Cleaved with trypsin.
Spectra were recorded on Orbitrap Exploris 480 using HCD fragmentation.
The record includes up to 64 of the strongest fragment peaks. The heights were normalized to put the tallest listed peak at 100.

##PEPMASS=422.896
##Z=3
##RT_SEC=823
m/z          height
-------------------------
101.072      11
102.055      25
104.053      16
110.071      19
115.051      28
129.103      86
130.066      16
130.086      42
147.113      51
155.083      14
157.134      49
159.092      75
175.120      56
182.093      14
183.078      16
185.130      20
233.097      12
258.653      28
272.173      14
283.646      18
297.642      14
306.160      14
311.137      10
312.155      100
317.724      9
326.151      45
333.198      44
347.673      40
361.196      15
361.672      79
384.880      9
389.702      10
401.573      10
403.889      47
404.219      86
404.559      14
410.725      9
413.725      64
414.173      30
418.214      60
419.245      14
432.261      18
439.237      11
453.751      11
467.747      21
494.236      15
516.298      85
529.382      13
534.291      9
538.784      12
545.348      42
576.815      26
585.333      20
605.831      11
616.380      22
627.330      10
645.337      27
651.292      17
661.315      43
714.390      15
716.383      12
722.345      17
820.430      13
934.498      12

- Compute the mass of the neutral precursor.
  It comes to 1265.666 Da, via (m/z − 1.00728) × 3.

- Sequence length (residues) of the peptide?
  The peptide has 12 residues.

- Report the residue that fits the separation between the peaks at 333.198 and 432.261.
  It works out to 99.063, which fits valine (V) (residue mass 99.068).

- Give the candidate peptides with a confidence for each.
  GGGGREHALVWK [very strong, 99%]

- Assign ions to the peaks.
  102.055 (Imm-E); 110.071 (Imm-H); 115.051 (b2); 129.103 (y1-H2O); 130.086 (y1-NH3); 147.113 (y1); 159.092 (Imm-W); 326.151 (b7 2+); 333.198 (y2); 361.672 (b8 2+); 384.880 (y10 3+); 403.889 (y11 3+); 418.214 (b9 2+); 432.261 (y3); 467.747 (b10 2+); 545.348 (y4); 576.815 (y10 2+); 616.380 (y5); 651.292 (b7); 722.345 (b8); 934.498 (b10)